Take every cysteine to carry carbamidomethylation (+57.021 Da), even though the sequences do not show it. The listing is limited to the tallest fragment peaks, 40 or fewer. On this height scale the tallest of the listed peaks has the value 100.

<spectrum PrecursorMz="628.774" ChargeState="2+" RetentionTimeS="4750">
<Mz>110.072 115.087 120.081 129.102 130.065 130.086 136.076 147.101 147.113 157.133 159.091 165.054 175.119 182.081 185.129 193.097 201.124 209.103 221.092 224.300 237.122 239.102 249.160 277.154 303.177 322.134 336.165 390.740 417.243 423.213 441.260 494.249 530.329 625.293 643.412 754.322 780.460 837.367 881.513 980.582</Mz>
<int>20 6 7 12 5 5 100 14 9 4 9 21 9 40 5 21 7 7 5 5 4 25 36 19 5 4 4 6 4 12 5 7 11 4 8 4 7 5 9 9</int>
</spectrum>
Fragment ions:
182.081	y1
239.102	y2
423.213	b3
494.249	b4
625.293	b5
221.092	y2-H2O
837.367	b7-H2O
209.103	HA internal
110.072	Imm-H
136.076	Imm-Y
159.091	Imm-W
Candidate: WVHAMETYGY
Match probability: 99%
Competing matches: nothing close
Monoisotopic mass: 1255.5332 Da
Intensity explained: 47%
Backbone bonds with an ion: 5 of 9
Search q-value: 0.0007
From protein: Dynein-1-beta heavy chain, flagellar inner arm I1 complex (DHC10, Q9MBF8)
Observed mass: 1255.533 Da
Specificity: one end was not made by the enzyme
Order not shown by the fragments: W1-H3, E6-Y8

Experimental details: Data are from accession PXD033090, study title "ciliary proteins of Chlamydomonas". This sample is of Chlamydomonas reinhardtii origin. Sample conditions: strain: 21gr (CC-1690, mt+); genotype: wild type; material: cilia. The sample was digested using trypsin. Fragmentation: HCD; instrument: Q Exactive HF.